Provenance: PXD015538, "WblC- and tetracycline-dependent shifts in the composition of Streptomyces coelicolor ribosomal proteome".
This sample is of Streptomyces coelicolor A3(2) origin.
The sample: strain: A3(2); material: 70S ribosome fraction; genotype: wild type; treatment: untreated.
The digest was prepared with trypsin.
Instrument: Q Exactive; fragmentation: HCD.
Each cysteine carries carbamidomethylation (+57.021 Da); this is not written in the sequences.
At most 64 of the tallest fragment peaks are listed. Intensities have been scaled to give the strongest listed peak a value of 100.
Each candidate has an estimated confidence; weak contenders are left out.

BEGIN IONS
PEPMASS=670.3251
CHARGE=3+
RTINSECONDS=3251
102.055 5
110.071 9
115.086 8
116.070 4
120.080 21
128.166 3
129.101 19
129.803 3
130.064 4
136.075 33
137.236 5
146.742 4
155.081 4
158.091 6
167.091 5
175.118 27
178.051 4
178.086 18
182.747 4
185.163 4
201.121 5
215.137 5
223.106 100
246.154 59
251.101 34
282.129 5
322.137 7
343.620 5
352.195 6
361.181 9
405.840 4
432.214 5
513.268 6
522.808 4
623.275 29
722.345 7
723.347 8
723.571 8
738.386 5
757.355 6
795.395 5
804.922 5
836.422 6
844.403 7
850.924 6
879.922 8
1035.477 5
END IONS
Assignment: SYALGRDPQGELVFDDAR
Posterior probability: 90%
Modified residues: none
Theoretical neutral mass: 2007.9650 Da
Precursor mass error: -5.7 ppm
Backbone bonds with an ion: 7 of 17
Assigned peaks:
  223.106 a2
  246.154 y2
  251.101 b2
  136.075 imm Y
  623.275 y5
  175.118 y1
  120.080 imm F
  361.181 y3
  322.137 b3
  722.345 y6
  158.091 y1-NH3
  102.055 imm E